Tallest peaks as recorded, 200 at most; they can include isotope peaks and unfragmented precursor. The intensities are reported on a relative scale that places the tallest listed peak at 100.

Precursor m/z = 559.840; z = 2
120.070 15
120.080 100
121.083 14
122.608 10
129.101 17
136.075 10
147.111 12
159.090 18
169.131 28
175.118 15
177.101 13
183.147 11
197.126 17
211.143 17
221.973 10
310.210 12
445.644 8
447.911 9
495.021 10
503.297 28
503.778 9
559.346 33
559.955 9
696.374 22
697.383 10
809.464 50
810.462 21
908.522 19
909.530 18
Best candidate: LPVLNFIFR, very high, 99%
PTMs: none; Molecular formula: C56H87N13O11; Explained intensity: 68%; Cleavages seen: 5 of 8
Identified fragments:
175.118 → y_1
696.374 → y_5
809.464 → y_6
908.522 → y_7
503.297 → y_8^2
211.143 → b_2
310.210 → b_3
183.147 → a_2
169.131 → int PV-CO
197.126 → int PV
120.080 → F immonium
121.083 → F immonium M+1
697.383 → y_5 M+1
810.462 → y_6 M+1
909.530 → y_7 M+1

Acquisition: The proteins were cleaved with trypsin. Spectra were acquired by HCD fragmentation; the instrument was Orbitrap Exploris 480.